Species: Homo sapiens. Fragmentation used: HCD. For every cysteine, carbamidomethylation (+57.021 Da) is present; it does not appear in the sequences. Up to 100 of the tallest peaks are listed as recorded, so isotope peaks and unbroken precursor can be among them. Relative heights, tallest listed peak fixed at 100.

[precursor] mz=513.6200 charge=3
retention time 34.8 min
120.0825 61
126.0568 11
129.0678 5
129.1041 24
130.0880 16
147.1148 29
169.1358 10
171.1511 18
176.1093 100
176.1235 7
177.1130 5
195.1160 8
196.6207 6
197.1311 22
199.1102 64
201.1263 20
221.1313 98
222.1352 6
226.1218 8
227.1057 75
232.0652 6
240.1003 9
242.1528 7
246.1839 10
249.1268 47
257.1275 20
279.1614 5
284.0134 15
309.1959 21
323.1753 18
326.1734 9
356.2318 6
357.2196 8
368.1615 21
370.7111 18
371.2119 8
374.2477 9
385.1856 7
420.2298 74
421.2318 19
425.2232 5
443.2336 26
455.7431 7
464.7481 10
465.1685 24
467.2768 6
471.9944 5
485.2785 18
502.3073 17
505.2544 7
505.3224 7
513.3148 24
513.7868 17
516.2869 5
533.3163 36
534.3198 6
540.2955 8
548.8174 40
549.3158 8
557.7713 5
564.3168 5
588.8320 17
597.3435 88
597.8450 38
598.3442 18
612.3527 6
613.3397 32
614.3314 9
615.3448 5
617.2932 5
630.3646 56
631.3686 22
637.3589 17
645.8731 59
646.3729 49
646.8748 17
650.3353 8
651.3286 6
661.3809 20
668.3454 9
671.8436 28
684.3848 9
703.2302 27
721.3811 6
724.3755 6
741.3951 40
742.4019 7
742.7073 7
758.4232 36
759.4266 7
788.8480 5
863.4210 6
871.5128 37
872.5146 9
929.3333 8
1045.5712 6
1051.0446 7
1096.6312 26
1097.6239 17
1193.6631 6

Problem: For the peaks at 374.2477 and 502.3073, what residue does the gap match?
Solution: Taking the difference yields 128.0596, in agreement with glutamine (Q), residue mass 128.0586.

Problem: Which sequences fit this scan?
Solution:
- FTPPPQLQQQQVK (99%)

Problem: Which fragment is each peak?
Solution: [(221.1313, "a2"), (597.3435, "y10++"), (420.2298, "internal PPPQ"), (199.1102, "internal TP"), (120.0825, "immonium F"), (645.8731, "y11++"), (630.3646, "y5"), (646.3729, "y11++ 13C"), (249.1268, "b2"), (548.8174, "y9++"), (741.3951, "y6-NH3"), (597.8450, "y10++ 13C"), (871.5128, "y7"), (758.4232, "y6"), (533.3163, "internal PPPQL"), (613.3397, "y5-NH3"), (147.1148, "y1"), (443.2336, "b4"), (1096.6312, "y9"), (129.1041, "y1-H2O"), (631.3686, "y5 13C"), (257.1275, "internal QQ"), (421.2318, "internal PPPQ 13C"), (485.2785, "y4-NH3"), (598.3442, "y10++ 13C2"), (323.1753, "internal PPQ"), (588.8320, "y10-NH3++"), (646.8748, "y11++ 13C2"), (502.3073, "y4"), (637.3589, "y11-NH3++"), (130.0880, "y1-NH3"), (246.1839, "y2"), (668.3454, "b6"), (872.5146, "y7 13C"), (374.2477, "y3"), (226.1218, "internal PQ"), (357.2196, "y3-NH3"), (650.3353, "b6-H2O"), (549.3158, "y9++ 13C"), (540.2955, "y9-NH3++"), (195.1160, "internal PP"), (242.1528, "internal QL"), (742.4019, "y6-NH3 13C"), (759.4266, "y6 13C"), (385.1856, "internal QQQ"), (651.3286, "b6-NH3"), (1193.6631, "y10"), (356.2318, "y3-H2O"), (534.3198, "internal PPPQL 13C"), (222.1352, "a2 13C"), (425.2232, "b4-H2O")]

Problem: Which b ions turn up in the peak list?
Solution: b2, b4 and b6.

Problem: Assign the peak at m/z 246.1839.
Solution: The signal at m/z 246.1839 corresponds to y2, namely the last 2 residues (VK), charge 1+.

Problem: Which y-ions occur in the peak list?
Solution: y1, y2, y3, y4, y5, y6, y7, y9, y10 and y11.